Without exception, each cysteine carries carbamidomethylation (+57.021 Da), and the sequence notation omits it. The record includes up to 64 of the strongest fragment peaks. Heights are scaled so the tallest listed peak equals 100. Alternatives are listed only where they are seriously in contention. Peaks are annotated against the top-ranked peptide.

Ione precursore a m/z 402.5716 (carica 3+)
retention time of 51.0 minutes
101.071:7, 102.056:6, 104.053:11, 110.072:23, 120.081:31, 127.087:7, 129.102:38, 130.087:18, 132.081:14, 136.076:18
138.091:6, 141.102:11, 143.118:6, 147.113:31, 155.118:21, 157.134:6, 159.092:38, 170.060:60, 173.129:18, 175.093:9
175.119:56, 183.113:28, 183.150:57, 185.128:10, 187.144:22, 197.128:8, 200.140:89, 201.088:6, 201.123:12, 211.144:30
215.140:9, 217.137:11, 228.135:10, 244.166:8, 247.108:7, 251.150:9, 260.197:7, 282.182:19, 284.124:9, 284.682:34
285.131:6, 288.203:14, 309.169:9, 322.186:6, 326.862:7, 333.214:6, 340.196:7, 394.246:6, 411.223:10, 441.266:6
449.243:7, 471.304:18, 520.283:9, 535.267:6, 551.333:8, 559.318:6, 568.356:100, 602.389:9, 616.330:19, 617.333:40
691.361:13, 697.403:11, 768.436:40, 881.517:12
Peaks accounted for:
m/z 175.119: y1
m/z 471.304: y4
m/z 568.356: y5
m/z 284.682: y5^2+
m/z 697.403: y6
m/z 768.436: y7
m/z 881.517: y8
m/z 441.266: y8^2+
m/z 326.862: y9^3+
m/z 228.135: b2
m/z 551.333: y5-NH3
m/z 340.196: y6-H2O^2+
m/z 200.140: a2
m/z 282.182: internal-PLA
m/z 394.246: internal-PPAK
m/z 411.223: internal-PLAE
m/z 102.056: imm. E
Candidate peptides:
1. NLPLAEPPAKR, 0.99
Molecular formula: C54H92N16O15
Calculated monoisotopic mass: 1204.6928 Da
Precursor mass error: +0.1 ppm
Matched intensity: 37%
Precursor neutral mass: 1204.693 Da
Stretches of unproven order: N1-L2, P8-K10

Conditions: The sample derives from Dreissena rostriformis bugensis. Recorded for this sample: material: digestive gland. Enzymatic digestion was performed using trypsin. Mass spectrometer: Q Exactive HF-X.